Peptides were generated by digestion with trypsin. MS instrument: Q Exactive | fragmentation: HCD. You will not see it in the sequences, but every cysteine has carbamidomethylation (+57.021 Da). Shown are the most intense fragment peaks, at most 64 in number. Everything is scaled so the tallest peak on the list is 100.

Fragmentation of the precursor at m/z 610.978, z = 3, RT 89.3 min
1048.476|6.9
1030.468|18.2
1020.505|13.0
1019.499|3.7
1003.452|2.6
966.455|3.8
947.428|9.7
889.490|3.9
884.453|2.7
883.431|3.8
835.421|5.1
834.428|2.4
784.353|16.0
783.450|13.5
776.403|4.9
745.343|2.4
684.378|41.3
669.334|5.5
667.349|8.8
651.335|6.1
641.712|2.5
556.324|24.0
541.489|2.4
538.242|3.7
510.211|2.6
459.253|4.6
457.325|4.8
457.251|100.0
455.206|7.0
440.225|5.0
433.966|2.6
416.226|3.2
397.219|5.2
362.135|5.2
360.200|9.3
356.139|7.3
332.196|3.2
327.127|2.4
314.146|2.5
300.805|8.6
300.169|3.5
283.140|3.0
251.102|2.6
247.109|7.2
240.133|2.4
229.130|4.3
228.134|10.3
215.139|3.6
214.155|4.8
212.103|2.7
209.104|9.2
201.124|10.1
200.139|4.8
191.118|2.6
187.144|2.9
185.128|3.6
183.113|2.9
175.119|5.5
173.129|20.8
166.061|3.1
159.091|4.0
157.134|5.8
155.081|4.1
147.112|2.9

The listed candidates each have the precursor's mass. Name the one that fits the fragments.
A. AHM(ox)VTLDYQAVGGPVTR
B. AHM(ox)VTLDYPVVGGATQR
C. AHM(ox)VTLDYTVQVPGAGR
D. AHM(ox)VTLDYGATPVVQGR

Candidate C, AHM(ox)VTLDYTVQVPGAGR.

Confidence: 99%
Matched peaks:
ion	m/z
internal PG	155.081
internal VT-CO	173.129
y1	175.119
internal VT-H2O	183.113
internal TL-CO	187.144
internal VQ-CO	200.139
internal VT	201.124
b2	209.104
internal TL	215.139
internal VQ	228.134
y5 2+	229.130
internal M(ox)V	247.109
internal PGAG	283.140
b3	356.139
y4	360.200
y5-NH3	440.225
b4	455.206
y5	457.251
b5-H2O	538.242
y6	556.324
b6-H2O	651.335
y7-NH3	667.349
b6	669.334
y7	684.378
y8	783.450
b8-CH4SO	883.431
b8	947.428
b9-H2O	1030.468
b9	1048.476